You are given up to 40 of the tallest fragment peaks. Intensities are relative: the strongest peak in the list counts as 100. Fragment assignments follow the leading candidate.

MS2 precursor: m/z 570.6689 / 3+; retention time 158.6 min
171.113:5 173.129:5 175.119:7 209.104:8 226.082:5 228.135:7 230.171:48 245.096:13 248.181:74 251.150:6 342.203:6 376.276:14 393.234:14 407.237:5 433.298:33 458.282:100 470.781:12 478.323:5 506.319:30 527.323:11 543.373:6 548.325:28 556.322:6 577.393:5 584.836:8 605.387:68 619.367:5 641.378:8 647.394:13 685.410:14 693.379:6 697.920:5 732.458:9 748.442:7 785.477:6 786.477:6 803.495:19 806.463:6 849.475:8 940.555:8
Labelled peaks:
  376.28 y(1)
  433.30 y(2)
  548.33 y(3)
  647.39 y(4)
  748.44 y(5)
  393.23 b(1)
  506.32 b(2)
  605.39 b(3)
  849.48 b(5)
  785.48 b(5)-CH4SO
  478.32 a(2)
  577.39 a(3)
  230.17 cleaved tag
Rank 1: [TMT6plex]-YIVPM[Oxidation]LTVDGK[TMT6plex], 99%
Chemical formula: C73[13C]8H134N14[15N]2O21S | Bond coverage: 9 of 10 | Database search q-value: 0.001 | Species: Homo sapiens | Order not fixed by the main ion series: P4-M5

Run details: Material from Homo sapiens was analysed. Experimental condition: material: lung tissue; clinical group: never-smoker lung adenocarcinoma without EGFR or ALK alteration; extract: tryptic peptides, high-pH reversed-phase fraction, global proteome; fraction: 18. Protein cleavage by trypsin. These are HCD spectra acquired on Q Exactive.